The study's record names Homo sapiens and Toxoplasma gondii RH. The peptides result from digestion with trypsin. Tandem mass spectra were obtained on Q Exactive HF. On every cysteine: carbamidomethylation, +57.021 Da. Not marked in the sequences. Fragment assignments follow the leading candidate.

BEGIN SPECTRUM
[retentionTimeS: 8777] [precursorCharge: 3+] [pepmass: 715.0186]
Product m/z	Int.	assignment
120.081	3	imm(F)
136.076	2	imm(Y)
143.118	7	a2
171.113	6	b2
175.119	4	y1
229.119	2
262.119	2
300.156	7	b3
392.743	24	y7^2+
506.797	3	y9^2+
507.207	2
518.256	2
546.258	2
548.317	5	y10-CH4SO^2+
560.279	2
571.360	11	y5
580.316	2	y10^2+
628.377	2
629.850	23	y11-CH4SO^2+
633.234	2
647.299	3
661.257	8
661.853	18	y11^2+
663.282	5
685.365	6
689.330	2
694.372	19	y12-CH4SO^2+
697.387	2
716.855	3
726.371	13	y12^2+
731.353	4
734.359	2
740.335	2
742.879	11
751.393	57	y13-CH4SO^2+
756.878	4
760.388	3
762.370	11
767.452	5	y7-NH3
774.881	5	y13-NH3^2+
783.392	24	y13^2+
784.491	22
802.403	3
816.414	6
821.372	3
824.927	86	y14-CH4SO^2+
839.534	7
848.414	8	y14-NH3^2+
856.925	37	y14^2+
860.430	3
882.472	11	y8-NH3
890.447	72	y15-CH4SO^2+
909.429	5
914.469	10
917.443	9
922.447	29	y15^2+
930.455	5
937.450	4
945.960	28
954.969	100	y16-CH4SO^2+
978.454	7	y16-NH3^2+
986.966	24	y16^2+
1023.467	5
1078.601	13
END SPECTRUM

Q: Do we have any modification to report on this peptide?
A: Yes, it has oxidation on M9.

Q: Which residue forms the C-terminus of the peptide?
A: Arginine, i.e. R.

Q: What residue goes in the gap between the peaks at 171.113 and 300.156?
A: The gap comes to 129.043. The residue that fits is glutamate (E), residue mass 129.043.

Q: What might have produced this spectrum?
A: AVEMFNEYM[+15.9949]LDGRPISVR (prob. 99%)